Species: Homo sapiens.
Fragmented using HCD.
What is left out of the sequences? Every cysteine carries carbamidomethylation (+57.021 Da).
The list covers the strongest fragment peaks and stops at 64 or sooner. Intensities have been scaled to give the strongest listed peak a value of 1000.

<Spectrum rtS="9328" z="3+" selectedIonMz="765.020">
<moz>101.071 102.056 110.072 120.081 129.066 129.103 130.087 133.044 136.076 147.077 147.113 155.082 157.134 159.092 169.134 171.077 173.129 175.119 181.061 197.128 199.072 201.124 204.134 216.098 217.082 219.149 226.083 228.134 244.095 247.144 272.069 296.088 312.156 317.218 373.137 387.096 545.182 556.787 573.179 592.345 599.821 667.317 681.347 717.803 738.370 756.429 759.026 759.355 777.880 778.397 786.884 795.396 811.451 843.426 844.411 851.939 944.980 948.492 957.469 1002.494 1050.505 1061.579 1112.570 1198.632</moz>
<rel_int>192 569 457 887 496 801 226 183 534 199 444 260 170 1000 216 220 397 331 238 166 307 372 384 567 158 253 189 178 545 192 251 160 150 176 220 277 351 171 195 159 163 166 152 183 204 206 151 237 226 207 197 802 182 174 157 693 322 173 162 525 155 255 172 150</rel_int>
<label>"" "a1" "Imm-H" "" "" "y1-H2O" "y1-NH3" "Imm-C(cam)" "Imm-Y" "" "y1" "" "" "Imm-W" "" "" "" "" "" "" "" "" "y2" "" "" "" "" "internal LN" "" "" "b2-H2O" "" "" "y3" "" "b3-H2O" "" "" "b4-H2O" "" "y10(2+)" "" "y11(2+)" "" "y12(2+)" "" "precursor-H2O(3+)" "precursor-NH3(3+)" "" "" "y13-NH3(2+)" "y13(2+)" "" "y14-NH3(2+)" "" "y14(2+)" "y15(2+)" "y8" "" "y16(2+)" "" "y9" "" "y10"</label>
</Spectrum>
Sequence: ECDWLNNYHLTCRDVIGK (very strong)
Modified residues: only the fixed ones; Formula: C98H149N29O31S2; Calculated monoisotopic mass: 2292.0416 Da; Explained intensity: 51%; Protein: Xaa-Pro aminopeptidase 1 (XPNPEP1, Q9NQW7); Location: 581-598; Taxon: Homo sapiens